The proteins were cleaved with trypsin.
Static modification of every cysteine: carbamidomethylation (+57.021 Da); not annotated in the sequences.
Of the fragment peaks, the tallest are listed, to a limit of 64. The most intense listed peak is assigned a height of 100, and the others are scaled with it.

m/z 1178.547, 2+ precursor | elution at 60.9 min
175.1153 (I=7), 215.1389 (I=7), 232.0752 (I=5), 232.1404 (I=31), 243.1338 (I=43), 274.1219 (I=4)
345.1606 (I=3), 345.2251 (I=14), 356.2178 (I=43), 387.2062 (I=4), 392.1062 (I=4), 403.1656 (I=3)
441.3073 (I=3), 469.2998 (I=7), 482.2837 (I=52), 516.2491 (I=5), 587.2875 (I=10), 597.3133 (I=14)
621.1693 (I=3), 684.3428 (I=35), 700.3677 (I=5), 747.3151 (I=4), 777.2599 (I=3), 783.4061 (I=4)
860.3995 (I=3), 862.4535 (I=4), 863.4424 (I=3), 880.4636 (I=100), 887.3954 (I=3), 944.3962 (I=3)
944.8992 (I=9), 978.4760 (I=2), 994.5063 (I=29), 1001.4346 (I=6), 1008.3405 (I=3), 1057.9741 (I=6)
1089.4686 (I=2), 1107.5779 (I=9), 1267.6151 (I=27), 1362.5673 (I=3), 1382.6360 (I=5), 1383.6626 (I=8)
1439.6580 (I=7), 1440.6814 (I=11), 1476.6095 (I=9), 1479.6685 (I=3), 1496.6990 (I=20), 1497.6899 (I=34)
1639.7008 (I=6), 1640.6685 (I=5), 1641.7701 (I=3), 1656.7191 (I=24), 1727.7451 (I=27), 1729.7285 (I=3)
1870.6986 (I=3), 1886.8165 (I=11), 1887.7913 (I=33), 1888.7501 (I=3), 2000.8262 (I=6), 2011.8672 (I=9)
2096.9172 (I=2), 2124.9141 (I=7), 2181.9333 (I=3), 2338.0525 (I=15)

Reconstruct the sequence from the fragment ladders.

Taking the precursor at m/z 1178.547 with its charge of 2+, we get a neutral mass of 2355.079 Da.

y series | from C-terminus | start H2O + H+ (19.018):
y2 232.1404: +213.1226 = a gap that could be G + R, or N + V
y3 345.2251: +113.0847 = L/I
y4 482.2837: +137.0586 = H
y5 597.3133: +115.0296 = D
y6 684.3428: +87.0295 = S
y7 783.4061: +99.0633 = V
y8 880.4636: +97.0575 = P
y9 994.5063: +114.0427 = N
y10 1107.5779: +113.0716 = L/I
y11 1267.6151: +160.0372 = C(+57.02)
y12 1382.6360: +115.0209 = possibly D
y13 1439.6580: +57.0220 = G
y14 1496.6990: +57.0410 = G
y15 1656.7191: +160.0201 = C(+57.02)
y16 1727.7451: +71.0260 = A
y17 1887.7913: +160.0462 = C(+57.02)
Interval from the last y ion to the full peptide (MH+): 468.30 = a gap, left open

The b series is read from the N-terminus and starts from a proton (1.007):
b2 243.1338: +242.1265 = a gap that could be E + L/I, or K + N
b3 356.2178: +113.0840 = L/I
b4 469.2998: +113.0820 = L/I
b6 700.3677: +231.0679 = a gap that could be A + C(+57.02)
b7 860.3995: +160.0318 = C(+57.02)
b ion 1089.4686: +229.0691 = a gap that could be D + N
b ion 1362.5673: +273.0987 = a gap that could be C(+57.02) + L/I, or S + W
b ion 1476.6095: +114.0422 = N
b ion 2011.8672: +535.2577 = a gap, left open
Last b ion to whole peptide (MH+, less water): 326.21 = a gap, left open

Reading, N- to C-terminus: <242.1265>LLCACGG<115.0209>CLNPVSDHL<213.1226> (unresolved stretches are given as masses). Read L as L or I.

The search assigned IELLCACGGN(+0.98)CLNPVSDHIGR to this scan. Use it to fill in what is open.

- IE: calculated 242.127, observed 242.1265
- N(+0.98): calculated 115.027, observed 115.0209
- GR: calculated 213.123, observed 213.1226
Its calculated mass is 2355.077 Da, and the precursor gives 2355.079.

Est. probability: 0.99
Assigned peaks: [(215.1389, "a2"), (232.0752, "int CA"), (232.1404, "y2"), (243.1338, "b2"), (274.1219, "int LC"), (345.1606, "int LCA"), (345.2251, "y3"), (356.2178, "b3"), (387.2062, "int LLC"), (392.1062, "int CAC"), (441.3073, "a4"), (469.2998, "b4"), (482.2837, "y4"), (516.2491, "int ELLC"), (597.3133, "y5"), (684.3428, "y6"), (700.3677, "b6"), (783.4061, "y7"), (860.3995, "b7"), (862.4535, "y8-H2O"), (863.4424, "y8-NH3"), (880.4636, "y8"), (944.3962, "y17++"), (994.5063, "y9"), (1089.4686, "b10"), (1107.5779, "y10"), (1267.6151, "y11"), (1362.5673, "b12"), (1382.6360, "y12"), (1439.6580, "y13"), (1476.6095, "b13"), (1479.6685, "y14-NH3"), (1496.6990, "y14"), (1497.6899, "y14 isotope"), (1639.7008, "y15-NH3"), (1656.7191, "y15"), (1727.7451, "y16"), (1887.7913, "y17"), (2011.8672, "b18"), (2096.9172, "y19-NH3"), (2124.9141, "b19"), (2181.9333, "b20")]